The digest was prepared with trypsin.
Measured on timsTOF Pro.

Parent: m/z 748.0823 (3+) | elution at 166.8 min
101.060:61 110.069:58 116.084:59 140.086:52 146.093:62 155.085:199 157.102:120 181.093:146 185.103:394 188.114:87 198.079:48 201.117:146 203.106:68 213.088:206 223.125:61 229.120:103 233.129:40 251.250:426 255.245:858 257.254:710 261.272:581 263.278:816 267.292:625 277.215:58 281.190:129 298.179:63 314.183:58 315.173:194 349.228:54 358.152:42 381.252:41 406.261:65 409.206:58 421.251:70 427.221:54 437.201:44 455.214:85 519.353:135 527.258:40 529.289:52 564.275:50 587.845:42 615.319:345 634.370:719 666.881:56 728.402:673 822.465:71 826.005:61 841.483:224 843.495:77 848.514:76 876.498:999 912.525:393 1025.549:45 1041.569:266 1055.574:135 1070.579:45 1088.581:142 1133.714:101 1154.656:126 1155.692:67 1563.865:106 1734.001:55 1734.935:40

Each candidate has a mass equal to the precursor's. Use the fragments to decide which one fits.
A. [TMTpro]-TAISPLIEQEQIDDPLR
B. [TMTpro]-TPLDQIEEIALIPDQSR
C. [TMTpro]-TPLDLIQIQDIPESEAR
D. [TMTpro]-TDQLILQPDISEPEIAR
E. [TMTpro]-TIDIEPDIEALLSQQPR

E, namely [TMTpro]-TIDIEPDIEALLSQQPR. Matching the b and y ions to the spectrum gives 3 for A, 1 for B, 1 for C, 1 for D and 12 for E.

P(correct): 99%
Peak labels: 406.261 is b1, 421.251 is y7++, 455.214 is internal DIEP, 519.353 is b2, 615.319 is y5, 634.370 is b3, 728.402 is y6, 841.483 is y7, 876.498 is b5, 912.525 is y8, 1041.569 is y9, 1070.579 is b7-H2O, 1088.581 is b7, 1154.656 is y10